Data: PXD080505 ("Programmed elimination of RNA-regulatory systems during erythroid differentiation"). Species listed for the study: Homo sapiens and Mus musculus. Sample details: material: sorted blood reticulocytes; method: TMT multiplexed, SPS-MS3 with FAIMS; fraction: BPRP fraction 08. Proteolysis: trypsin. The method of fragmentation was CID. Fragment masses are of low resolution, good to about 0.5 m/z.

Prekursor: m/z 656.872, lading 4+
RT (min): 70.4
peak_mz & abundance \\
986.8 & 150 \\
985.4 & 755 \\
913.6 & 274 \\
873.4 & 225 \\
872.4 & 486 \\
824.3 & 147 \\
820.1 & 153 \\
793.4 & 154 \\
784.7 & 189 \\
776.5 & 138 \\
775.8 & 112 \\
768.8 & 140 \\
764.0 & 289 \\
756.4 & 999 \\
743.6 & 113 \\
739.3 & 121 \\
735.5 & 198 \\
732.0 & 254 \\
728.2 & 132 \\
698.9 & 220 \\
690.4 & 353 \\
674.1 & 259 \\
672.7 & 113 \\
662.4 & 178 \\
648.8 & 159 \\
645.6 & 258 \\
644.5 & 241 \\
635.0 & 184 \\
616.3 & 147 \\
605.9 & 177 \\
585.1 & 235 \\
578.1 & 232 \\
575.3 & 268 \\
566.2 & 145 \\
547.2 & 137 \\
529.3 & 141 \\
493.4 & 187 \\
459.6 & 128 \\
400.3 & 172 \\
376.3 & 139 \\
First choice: LSEIAELK(+229.16)DQLVAGEHSQAK(+229.16) [99%]
Modifications: a TMT 6/10/11-plex tag on K8 and a TMT 6/10/11-plex tag on K20
Chemical formula: C109[13C]8H196N28[15N]2O37
Share of listed intensity explained: 39%
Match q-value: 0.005
Source protein: Spectrin alpha chain, erythrocytic 1 (Spta1, P08032)
Protein positions: 1981-2000
Species: Mus musculus
Measured neutral mass: 2623.459 Da
Annotation: 376.3 [y1], 400.3 [y5^2], 493.4 [y7^2], 575.3 [y3], 635.0 [y10^2], 662.4 [y4], 698.9 [y11^2], 735.5 [b11^2], 756.4 [b7 or y12^2], 913.6 [b15^2], 985.4 [y7]